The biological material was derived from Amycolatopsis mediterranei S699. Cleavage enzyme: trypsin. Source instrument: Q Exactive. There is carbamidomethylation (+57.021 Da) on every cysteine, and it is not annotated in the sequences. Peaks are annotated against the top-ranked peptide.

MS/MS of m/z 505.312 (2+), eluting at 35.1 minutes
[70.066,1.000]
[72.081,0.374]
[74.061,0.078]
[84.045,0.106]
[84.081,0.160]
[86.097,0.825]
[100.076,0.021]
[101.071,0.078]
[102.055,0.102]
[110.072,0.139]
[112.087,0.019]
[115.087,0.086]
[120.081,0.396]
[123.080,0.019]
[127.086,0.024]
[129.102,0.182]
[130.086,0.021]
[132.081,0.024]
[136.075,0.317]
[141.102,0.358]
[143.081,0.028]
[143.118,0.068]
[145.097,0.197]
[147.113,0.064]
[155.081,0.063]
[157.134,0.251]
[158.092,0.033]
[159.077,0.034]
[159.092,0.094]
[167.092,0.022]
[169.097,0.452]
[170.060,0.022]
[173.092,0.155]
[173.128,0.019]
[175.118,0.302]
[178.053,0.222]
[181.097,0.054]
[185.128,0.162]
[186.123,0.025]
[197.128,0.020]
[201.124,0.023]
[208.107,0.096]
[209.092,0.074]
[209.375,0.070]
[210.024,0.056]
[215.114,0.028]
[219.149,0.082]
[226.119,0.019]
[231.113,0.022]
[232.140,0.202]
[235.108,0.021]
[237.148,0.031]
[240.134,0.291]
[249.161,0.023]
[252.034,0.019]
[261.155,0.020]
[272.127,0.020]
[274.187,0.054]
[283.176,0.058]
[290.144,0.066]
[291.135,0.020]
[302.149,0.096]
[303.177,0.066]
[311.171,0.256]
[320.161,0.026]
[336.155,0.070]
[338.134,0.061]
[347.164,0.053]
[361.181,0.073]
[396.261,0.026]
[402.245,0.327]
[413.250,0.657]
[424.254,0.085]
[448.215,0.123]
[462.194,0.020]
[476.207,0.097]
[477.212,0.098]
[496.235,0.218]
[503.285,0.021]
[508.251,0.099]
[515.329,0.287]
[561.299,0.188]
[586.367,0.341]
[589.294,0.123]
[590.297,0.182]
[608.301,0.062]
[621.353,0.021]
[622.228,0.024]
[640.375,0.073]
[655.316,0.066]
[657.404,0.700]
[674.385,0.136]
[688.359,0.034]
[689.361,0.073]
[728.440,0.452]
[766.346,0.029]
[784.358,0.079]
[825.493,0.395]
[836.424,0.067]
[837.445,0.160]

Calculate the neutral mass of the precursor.
1008.609 Da, i.e. (m/z − 1.00728) × 2.

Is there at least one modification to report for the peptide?
No modifications to list.

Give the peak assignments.
175.118  y1
232.140  y2
303.177  y3
402.245  y4
515.329  y5
586.367  y6
657.404  y7
728.440  y8
825.493  y9
413.250  y9²⁺
185.128  b2
424.254  b5
158.092  y1-NH3
215.114  y2-NH3
640.375  y7-NH3
157.134  a2
396.261  a5
115.087  internal AA-CO
141.102  internal AP-CO
143.081  internal AA
169.097  internal AP
240.134  internal APA
311.171  internal APAA
70.066  Imm-P
72.081  Imm-V
86.097  Imm-L/I
112.087  Imm-R-NH3

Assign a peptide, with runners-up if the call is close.
IAPAAAIVAGR
How sure: 0.99
Probable co-eluting peptide: TAYLLTGDR, charge 2, m/z 505.27; its peaks: b2 173.092, y2 290.144, b3 336.155, y4 448.215, y5 561.299, y6 674.385, y7 837.445